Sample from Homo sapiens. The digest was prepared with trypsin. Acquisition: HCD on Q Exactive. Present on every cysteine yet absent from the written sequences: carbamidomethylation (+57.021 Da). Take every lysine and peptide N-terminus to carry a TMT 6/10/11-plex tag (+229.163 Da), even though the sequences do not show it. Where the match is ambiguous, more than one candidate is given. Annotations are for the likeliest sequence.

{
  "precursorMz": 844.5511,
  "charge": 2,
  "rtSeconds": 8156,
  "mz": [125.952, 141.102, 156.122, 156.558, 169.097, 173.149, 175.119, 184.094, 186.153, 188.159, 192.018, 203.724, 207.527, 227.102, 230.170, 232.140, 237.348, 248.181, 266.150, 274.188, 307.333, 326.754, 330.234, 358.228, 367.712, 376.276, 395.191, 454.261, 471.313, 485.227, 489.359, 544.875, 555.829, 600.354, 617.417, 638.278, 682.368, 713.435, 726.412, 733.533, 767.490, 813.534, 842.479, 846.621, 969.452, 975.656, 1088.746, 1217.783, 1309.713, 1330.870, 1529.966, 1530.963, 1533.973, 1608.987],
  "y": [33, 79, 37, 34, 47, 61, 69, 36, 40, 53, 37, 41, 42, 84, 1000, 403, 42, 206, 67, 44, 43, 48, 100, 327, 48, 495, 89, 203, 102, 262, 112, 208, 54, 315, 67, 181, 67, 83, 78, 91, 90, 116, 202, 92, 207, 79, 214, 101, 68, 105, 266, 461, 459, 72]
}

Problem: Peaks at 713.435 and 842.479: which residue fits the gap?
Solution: Between the peaks lies a gap of 129.044, matching glutamate (E), for which the residue mass is 129.043.

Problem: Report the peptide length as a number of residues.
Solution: It has 8 residues.

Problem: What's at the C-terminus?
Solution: Lysine, K.

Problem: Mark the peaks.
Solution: intact tag at 230.170 | a1 at 330.234 | b1 at 358.228 | y1 at 376.276 | b2 at 471.313 | y5^2 at 544.875 | b3 at 600.354 | b4 at 713.435 | y2 at 733.533 | b5 at 842.479 | y3 at 846.621 | y4 at 975.656 | y5 at 1088.746 | y6 at 1217.783 | y7 at 1330.870

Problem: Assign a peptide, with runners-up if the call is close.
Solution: QLELEIKK
Match confidence: 0.99
Could also be: -

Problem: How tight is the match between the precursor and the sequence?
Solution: theoretical_mz=844.5499; error=+1.4 ppm.

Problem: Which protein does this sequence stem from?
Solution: Charged multivesicular body protein 2b (CHMP2B, Q9UQN3), residues 41 to 48.